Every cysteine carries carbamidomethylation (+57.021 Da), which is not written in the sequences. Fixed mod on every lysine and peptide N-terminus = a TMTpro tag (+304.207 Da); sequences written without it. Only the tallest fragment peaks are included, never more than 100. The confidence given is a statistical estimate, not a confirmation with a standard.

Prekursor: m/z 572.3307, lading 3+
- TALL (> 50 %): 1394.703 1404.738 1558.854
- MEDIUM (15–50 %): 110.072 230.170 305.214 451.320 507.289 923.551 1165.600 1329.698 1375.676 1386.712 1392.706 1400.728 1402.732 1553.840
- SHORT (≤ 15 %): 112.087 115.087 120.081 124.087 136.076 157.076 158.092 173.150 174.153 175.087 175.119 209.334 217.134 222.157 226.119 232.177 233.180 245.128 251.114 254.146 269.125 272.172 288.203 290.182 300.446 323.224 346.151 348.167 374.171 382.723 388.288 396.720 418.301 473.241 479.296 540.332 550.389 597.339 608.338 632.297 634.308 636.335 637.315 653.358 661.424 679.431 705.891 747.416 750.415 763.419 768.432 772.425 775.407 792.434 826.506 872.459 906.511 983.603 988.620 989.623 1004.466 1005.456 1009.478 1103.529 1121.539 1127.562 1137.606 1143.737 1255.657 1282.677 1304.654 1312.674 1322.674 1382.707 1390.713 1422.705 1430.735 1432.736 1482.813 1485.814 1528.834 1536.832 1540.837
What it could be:
* W(ox)ERPFEVK: 0.40
Peak labels:
451.320: y1
507.289: b1
305.214: cleaved tag
923.551: y5
1165.600: b6
775.407: b3-17
550.389: y2
1137.606: a6
112.087: immonium R-17
679.431: y3
636.335: b2
872.459: b4-17
120.081: immonium F
396.720: b3^2+
479.296: a1
792.434: b3
661.424: y3-18
540.332: y6^2+
826.506: y4
608.338: a2

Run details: Material from Homo sapiens was analysed. Digestion was done with trypsin. The spectra were recorded on Q Exactive HF-X. Multiply charged fragments may be listed at their singly charged m/z, since the data were charge-deconvoluted.